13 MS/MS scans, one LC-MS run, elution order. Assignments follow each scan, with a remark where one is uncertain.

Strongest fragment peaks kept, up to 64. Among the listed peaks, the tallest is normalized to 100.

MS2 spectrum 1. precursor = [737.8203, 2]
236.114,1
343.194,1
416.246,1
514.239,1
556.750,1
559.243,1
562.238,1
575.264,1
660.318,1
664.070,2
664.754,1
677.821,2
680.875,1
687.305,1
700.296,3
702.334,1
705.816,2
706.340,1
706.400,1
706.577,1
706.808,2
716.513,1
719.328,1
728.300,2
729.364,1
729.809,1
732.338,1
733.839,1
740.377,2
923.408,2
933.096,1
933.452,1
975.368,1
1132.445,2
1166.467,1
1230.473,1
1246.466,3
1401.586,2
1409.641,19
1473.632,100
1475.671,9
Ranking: unknown

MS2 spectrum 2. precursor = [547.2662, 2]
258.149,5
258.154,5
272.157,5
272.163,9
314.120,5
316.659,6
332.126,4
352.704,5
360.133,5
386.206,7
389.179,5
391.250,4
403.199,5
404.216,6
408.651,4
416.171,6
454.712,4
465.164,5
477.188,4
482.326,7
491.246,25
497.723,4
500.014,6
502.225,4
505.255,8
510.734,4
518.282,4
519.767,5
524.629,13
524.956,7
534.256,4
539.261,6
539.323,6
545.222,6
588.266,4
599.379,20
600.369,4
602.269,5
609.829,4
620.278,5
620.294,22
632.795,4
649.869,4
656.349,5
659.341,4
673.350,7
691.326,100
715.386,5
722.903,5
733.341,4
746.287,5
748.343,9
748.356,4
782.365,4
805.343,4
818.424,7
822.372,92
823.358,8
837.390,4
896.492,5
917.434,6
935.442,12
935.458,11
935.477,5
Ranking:
#1 SALMAESQ(+0.98)QK 60%
#2 SALMAESQQ(+0.98)K 35%
Assignments, assuming the first:
258.149  y2-17
272.163  b3
386.206  y3-18
403.199  b4
404.216  y3
491.246  y4
602.269  y5-18
620.294  y5
691.326  y6
805.343  y7-17
822.372  y7
917.434  y8-18
935.458  y8

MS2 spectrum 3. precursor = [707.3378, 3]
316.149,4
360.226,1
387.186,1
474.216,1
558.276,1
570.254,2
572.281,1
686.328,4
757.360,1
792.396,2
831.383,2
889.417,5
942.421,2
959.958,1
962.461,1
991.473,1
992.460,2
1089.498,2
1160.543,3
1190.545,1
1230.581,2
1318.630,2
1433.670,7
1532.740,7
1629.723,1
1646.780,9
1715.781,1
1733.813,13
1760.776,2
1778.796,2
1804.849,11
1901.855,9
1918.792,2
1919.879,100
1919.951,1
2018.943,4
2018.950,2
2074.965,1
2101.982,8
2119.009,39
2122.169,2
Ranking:
#1 TVDASNVDKTEAN(-17.03)GGGNFVNK 55%
#2 TVDASNVDKTEANGGGN(-17.03)FVNK 15%
#3 other 30%
Assignments, assuming the first:
316.149  b3
360.226  y3
387.186  b4
474.216  b5
570.254  b6-18
792.396  y8
889.417  y9
1089.498  y11
1160.543  b11
1190.545  y12
1318.630  y13
1433.670  y14
1532.740  y15
1646.780  y16
1733.813  y17
1760.776  b18
1804.849  y18
1901.855  y19-18
1919.879  y19
2018.943  y20

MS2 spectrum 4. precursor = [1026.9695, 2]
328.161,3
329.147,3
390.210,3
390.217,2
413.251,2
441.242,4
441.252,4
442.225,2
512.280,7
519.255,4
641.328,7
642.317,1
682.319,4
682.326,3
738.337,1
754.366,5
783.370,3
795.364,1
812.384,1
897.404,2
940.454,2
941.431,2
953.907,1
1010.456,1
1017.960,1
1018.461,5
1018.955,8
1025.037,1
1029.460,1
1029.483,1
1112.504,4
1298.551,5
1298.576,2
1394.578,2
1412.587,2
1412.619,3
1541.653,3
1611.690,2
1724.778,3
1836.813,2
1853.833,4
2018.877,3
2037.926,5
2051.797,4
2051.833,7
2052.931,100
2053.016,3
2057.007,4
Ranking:
#1 AQQIAQ(+0.98)NGESQNTYEGWK 90%
#2 AQQ(+0.98)IAQNGESQNTYEGWK 5%
Mods: deamidation on Q6
Assignments, assuming the first:
328.161  b3
390.217  y3
413.251  a4
441.242  b4
512.280  b5
519.255  y4
641.328  b6
682.319  y5
738.337  b7-17
783.370  y6
795.364  b8-17
812.384  b8
897.404  y7
941.431  b9
1010.456  b10-18
1017.960  parent-18^2
1018.461  parent-17^2
1018.955  parent-17^2 iso1
1112.504  y9
1298.576  y11
1394.578  y12-18
1412.619  y12
1541.653  y13
1836.813  y16-17
1853.833  y16
2052.931  parent

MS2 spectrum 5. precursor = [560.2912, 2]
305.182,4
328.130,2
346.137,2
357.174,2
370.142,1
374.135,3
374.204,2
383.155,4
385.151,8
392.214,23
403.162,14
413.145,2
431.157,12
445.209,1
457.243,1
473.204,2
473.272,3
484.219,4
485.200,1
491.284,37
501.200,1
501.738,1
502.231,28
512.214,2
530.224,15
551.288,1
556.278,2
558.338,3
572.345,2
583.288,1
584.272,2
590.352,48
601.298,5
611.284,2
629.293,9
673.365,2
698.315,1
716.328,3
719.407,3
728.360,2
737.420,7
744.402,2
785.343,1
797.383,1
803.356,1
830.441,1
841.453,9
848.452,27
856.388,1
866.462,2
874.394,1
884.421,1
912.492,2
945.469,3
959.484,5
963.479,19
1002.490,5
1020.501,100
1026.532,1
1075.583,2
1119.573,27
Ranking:
#1 VGDE(-18.01)FVVSSAK 75%
#2 VGD(-18.01)EFVVSSAK 15%
Assignments, assuming the first:
305.182  y3
374.135  int. DE(-18.01)F
374.204  y4-18
383.155  b4
392.214  y4
431.157  int. GDE(-18.01)F
457.243  int. E(-18.01)FVV
473.204  int. DE(-18.01)FV
473.272  y5-18
491.284  y5
502.231  a5
512.214  b5-18
530.224  b5
551.288  parent-18^2
572.345  y6-18
590.352  y6
601.298  a6
611.284  b6-18
629.293  b6
719.407  y7-18
728.360  b7
737.420  y7
797.383  b8-18
830.441  y8-18
848.452  y8
884.421  b9-18
945.469  y9-18
963.479  y9
1002.490  y10-18
1020.501  y10
1119.573  parent

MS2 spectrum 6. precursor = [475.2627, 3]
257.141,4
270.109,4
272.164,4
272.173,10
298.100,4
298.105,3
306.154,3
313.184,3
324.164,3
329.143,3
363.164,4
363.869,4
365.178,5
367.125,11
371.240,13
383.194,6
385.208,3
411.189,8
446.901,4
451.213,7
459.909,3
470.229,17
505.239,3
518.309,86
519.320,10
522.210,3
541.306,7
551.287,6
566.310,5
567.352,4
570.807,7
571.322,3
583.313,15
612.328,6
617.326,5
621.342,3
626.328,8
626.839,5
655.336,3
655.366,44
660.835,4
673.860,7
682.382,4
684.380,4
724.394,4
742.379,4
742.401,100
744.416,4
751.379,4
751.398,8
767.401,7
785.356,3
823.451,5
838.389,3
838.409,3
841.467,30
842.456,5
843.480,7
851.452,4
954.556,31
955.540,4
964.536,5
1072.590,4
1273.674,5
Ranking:
#1 LST(-18.01)GELVSHFVPR 70%
#2 LS(-18.01)TGELVSHFVPR 15%
#3 other 15%
Assignments, assuming the first:
270.109  int. T(-18.01)GE
272.173  y2
371.240  y3
383.194  int. T(-18.01)GEL
470.229  b5
518.309  y4
570.807  y10^2
583.313  b6
612.328  y11^2
655.366  y5
682.382  b7
724.394  y6-18
742.401  y6
751.398  b8-18
823.451  y7-18
841.467  y7
954.556  y8

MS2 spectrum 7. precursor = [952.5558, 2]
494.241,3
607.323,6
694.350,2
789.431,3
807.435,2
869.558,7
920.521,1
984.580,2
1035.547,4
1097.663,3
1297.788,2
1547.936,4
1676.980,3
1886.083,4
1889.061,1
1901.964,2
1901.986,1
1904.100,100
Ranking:
#1 NIQ(+0.98)HISIIDPTGIVVKR 65%
#2 N(+0.98)IQHISIIDPTGIVVKR 15%
#3 NIQ(+0.98)HLSIIDPTGIVVKR 15%
Assignments, assuming the first:
494.241  b4
607.323  b5
694.350  b6
789.431  b7-18
807.435  b7
869.558  y8
920.521  b8
984.580  y9
1035.547  b9
1097.663  y10
1297.788  y12
1547.936  y14
1676.980  y15
1904.100  parent

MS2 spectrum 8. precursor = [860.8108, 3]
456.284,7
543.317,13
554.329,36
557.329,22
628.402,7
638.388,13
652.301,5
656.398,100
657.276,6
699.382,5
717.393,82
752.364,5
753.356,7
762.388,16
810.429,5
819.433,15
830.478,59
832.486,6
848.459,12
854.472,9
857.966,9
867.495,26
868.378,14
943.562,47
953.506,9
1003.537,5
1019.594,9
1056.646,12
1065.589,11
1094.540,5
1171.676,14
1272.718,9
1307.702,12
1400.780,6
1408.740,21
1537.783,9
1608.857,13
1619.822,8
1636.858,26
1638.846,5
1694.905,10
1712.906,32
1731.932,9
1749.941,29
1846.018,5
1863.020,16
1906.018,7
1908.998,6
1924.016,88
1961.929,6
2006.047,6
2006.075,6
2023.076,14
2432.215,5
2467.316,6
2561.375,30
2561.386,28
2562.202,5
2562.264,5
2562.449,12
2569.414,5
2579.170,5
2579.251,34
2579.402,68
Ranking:
#1 ISKQ(+0.98)VVPNPTNQTDILIYPNPVK picked at isotope +1 90%
Mods: deamidation on Q4
Assignments:
456.284  int. KQ(+0.98)VV
554.329  y5
557.329  b5
628.402  a6
638.388  b6-18
652.301  int. PNPTNQ
656.398  b6
717.393  y6
762.388  b14^2
830.478  y7
848.459  y15-17^2
854.472  parent-18^3
867.495  b8
943.562  y8
953.506  y17-18^2
1003.537  y18-17^2
1056.646  y9
1065.589  b10
1171.676  y10
1272.718  y11
1307.702  b12
1400.780  y12
1408.740  b13
1608.857  a15
1619.822  b15-17
1636.858  b15
1694.905  y15-18
1712.906  y15
1731.932  b16-18
1749.941  b16
1863.020  b17
1906.018  y17-18
1924.016  y17
2006.047  y18-17
2023.076  y18
2579.402  parent

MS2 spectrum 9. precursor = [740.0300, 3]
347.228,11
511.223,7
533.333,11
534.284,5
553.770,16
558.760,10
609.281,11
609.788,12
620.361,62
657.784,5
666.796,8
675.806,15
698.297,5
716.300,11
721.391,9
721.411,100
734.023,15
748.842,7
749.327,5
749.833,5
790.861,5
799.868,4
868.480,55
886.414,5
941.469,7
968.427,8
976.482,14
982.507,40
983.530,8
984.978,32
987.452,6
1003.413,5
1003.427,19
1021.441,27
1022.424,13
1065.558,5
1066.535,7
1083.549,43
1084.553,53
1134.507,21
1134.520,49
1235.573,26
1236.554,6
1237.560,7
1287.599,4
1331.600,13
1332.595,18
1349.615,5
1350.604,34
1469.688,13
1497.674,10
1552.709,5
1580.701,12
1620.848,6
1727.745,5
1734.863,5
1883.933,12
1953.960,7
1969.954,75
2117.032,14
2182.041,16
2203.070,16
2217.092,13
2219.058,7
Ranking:
#1 TFSFDHQTGITNFTSSVSLK picked at isotope +1 65%
#2 TFSFDHQTGITN(+0.98)FTSSVSLK 20%
#3 other 15%
Assignments, assuming the first:
347.228  y3
511.223  b9^2
533.333  y5
558.760  b10-18^2
609.281  b11-18^2
609.788  b11-18^2 iso1
620.361  y6
666.796  b12-17^2
721.411  y7
734.023  parent-17^3
748.842  b13^2
790.861  b14-17^2
868.480  y8
886.414  b16^2
941.469  y17^2
976.482  y18-17^2
982.507  y9
984.978  y18^2
1003.427  b9-18
1021.441  b9
1065.558  y10-18
1066.535  y10-17
1134.520  b10
1235.573  b11
1331.600  b12-18
1332.595  b12-17
1349.615  b12
1580.701  b14-17
1734.863  y16
2217.092  parent

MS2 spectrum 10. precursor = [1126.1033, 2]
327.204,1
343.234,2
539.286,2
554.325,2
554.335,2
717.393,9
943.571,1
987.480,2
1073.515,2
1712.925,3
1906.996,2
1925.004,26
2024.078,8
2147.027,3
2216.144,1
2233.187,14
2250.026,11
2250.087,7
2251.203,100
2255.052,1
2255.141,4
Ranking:
#1 QVVPN(+0.98)PTNQTDILIYPNPVK 85%
#2 other 15%
Mods: deamidation on N5
Assignments:
327.204  b3
343.234  y3
539.286  b5
554.325  y5
717.393  y6
943.571  y8
1712.925  y15
1906.996  y17-18
1925.004  y17
2024.078  y18
2251.203  parent

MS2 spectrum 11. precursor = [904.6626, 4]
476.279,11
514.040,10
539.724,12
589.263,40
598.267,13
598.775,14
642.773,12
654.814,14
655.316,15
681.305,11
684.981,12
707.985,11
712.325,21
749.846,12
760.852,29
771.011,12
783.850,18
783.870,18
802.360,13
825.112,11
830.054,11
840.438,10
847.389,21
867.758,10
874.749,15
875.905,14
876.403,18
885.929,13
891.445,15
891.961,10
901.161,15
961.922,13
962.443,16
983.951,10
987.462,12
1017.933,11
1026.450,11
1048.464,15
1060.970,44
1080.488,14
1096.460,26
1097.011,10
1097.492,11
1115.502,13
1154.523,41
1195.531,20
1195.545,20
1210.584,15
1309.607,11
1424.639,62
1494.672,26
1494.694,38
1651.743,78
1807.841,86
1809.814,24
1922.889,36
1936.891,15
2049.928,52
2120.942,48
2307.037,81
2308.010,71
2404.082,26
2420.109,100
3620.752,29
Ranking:
#1 DDLSKFEC(+57.02)TVIDAAQN(+0.98)GVMDSSSRPNADDSTLR 85%
#2 other 15%
Mods: carbamidomethylation on C8 and deamidation on N16
Assignments:
476.279  y4
539.724  b9-18^2
589.263  b10-18^2
598.267  b10^2
654.814  b11^2
655.316  b11^2 iso1
707.985  y20^3
712.325  b12^2
760.852  y14^2
847.389  b15^2
875.905  y16^2
876.403  y16^2 iso1
961.922  y18^2
1048.464  b19^2
1096.460  b9
1097.011  y21^2
1154.523  y22^2
1195.531  b10
1494.672  b13
1651.743  y15
1807.841  y17
1922.889  y18
2308.010  y22
2404.082  y23-17

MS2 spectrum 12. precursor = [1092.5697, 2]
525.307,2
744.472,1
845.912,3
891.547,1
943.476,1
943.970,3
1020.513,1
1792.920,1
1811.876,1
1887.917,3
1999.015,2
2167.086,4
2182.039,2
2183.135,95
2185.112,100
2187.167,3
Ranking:
#1 AIIPVHLFGQ(+0.98)C(+57.02)ANMEEILK 40%
#2 AIIPVHLFGQC(+57.02)AN(+0.98)MEEILK 20%
#3 other 40%
Assignments, assuming the first:
744.472  b7
845.912  y14^2
891.547  b8
943.970  y16^2
1811.876  b16

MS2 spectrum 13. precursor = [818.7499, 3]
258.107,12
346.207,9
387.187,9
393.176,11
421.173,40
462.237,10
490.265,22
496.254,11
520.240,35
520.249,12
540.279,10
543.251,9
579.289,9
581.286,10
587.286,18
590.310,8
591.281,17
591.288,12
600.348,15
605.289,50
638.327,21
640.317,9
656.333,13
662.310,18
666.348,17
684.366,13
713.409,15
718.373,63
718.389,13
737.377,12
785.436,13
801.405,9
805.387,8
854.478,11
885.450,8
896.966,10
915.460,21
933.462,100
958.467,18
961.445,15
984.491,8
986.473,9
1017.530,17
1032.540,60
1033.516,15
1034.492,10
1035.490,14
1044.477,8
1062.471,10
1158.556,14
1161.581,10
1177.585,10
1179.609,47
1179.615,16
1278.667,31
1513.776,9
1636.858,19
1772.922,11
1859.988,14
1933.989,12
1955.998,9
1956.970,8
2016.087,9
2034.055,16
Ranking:
#1 DAAYVAAQNGTIVFVNTLDGSAAGK picked at isotope +1 25%
#2 DAAYVAAQN(+0.98)GTIVFVNTLDGSAAGK 10%
#3 other 65%
Assignments, assuming the first:
258.107  b3
346.207  y4
387.187  int. TLDG
393.176  a4
421.173  b4
462.237  int. FVNT
490.265  y6
520.240  b5
587.286  y7-18
590.310  y12^2
591.281  b6
605.289  y7
662.310  b7
718.373  y8
801.405  y9-18
915.460  y10-18
933.462  y10
961.445  b10
1032.540  y11
1034.492  a11
1035.490  a11 iso1
1044.477  b11-18
1062.471  b11
1158.556  b12-17
1161.581  y12-18
1179.609  y12
1278.667  y13
1933.989  y20

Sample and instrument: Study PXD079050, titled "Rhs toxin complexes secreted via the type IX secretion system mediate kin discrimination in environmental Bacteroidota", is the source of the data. The material is from Chryseobacterium nematophagum. Overnight culture supernatants were filtered and proteins precipitated with TCA, then digested with trypsin by FASP. Peptides were run by nanoLC on a C18 Aurora column coupled to a timsTOF HT in DDA-PASEF mode. Sample details: material: culture supernatant (secreted proteins); genotype: wild type; time: overnight culture; extract: TCA precipitation. Peptides were produced with trypsin as the protease. Instrument for these spectra: timsTOF HT.